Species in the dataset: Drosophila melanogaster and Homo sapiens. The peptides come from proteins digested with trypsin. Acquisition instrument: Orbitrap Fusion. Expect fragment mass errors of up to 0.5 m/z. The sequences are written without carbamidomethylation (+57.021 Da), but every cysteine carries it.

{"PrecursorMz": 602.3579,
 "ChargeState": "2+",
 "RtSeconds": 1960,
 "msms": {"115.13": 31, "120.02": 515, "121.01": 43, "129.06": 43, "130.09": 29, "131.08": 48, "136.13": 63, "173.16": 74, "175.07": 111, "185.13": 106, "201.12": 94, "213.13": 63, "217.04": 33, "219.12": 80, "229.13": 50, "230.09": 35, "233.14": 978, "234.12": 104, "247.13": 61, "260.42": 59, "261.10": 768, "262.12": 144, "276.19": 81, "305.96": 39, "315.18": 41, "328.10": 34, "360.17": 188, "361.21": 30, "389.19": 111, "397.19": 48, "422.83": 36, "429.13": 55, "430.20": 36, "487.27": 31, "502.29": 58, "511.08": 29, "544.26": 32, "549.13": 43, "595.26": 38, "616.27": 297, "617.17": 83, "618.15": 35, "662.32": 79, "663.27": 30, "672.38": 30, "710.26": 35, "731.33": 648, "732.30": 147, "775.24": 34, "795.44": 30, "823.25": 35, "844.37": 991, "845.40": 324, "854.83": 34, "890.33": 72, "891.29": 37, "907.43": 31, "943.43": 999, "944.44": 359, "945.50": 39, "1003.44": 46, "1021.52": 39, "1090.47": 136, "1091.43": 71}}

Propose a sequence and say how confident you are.
LFVLDNLLTR
Reliability: 99%

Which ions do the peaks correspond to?
943.43: y8
844.37: y7
233.14: a2
261.10: b2
731.33: y6
120.02: imm. F
944.44: y8+i
845.40: y7+i
616.27: y5
360.17: b3
732.30: y6+i
1090.47: y9
175.07: y1
389.19: y3
617.17: y5+i
276.19: y2
1091.43: y9+i
502.29: y4
422.83: y7²⁺
361.21: b3+i